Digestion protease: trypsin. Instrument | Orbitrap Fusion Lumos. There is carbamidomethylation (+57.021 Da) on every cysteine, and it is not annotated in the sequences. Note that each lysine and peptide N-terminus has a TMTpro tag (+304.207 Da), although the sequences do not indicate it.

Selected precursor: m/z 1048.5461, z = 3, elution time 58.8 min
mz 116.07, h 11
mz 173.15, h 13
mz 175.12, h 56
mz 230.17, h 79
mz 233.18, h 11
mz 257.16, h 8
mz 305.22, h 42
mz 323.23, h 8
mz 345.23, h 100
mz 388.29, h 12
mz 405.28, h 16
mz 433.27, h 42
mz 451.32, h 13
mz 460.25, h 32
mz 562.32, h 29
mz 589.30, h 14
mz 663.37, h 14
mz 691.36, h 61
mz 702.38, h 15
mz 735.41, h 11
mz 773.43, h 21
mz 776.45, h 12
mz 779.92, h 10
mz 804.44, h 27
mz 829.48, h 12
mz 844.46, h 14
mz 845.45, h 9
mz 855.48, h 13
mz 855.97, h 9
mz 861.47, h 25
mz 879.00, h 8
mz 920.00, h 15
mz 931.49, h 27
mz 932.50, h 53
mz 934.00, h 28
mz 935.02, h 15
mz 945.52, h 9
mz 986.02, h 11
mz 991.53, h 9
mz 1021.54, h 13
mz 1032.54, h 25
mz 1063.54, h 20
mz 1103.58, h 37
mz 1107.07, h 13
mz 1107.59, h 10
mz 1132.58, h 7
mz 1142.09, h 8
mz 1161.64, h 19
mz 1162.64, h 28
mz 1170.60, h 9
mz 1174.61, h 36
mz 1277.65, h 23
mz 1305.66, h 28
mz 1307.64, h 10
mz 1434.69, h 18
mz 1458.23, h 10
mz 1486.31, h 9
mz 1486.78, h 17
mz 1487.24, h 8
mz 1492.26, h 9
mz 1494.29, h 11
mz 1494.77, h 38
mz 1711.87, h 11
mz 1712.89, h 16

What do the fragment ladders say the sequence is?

With a charge of 3+, the precursor at m/z 1048.5461 amounts to 3142.616 Da as a neutral molecule.

y ladder from the C-terminus, baseline water + proton = 19.018:
y1 175.12: +156.10 = R
y3 345.23: +170.11 = possibly A + V, or G + L/I (order not shown)
y4 460.25: +115.02 = D
y5 589.30: +129.05 = E
y6 702.38: +113.08 = L/I
y7 773.43: +71.05 = A
y8 844.46: +71.03 = A
y9 931.49: +87.03 = S
y10 1032.54: +101.05 = T
y11 1103.58: +71.04 = A
y12 1174.61: +71.03 = A
y13 1305.66: +131.05 = M
y14 1434.69: +129.03 = E
From the end of the y ladder to the whole peptide (MH+): 1708.93 = a gap (residues unknown)

Starting from a proton (1.007), the b series reads from the N-terminus:
b1 433.27: +432.26 = Q with the terminal +304.21
b2 562.32: +129.05 = E
b3 691.36: +129.04 = E
b4 804.44: +113.08 = L/I
b5 861.47: +57.03 = G
b6 932.50: +71.03 = A
b7 1063.54: +131.04 = M
b9 1277.65: +214.11 = possibly D + V (order not shown)

The complement of y 1434.69 lies 432.29 from b 1277.65: K(+304.21)

These steps get as far as QEELGAM<214.11>KEMAATSAALED<170.11>R, leaving the gaps open. Leu and Ile weigh the same, so both are written L.

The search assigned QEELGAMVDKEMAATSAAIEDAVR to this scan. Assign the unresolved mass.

VD weighs 214.095, for the gap of 214.11.
AV weighs 170.106, for the gap of 170.11.
The peptide's calculated mass is 3142.614 Da.

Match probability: 99%
What each peak is: y1 (175.12) | y3 (345.23) | y4 (460.25) | y5 (589.30) | y6 (702.38) | y7 (773.43) | y8 (844.46) | y9 (931.49) | y10 (1032.54) | y11 (1103.58) | y12 (1174.61) | y13 (1305.66) | y14 (1434.69) | y15 2+ (934.00) | y16 2+ (991.53) | y19 2+ (1142.09) | y20 2+ (1170.60) | b1 (433.27) | b2 (562.32) | b3 (691.36) | b4 (804.44) | b5 (861.47) | b6 (932.50) | b7 (1063.54) | b9 (1277.65) | b10 2+ (855.48) | b11 2+ (920.00) | b15 2+ (1107.07) | y2-NH3 (257.16) | a1 (405.28) | a3 (663.37) | a4 (776.45) | intact tag (305.22)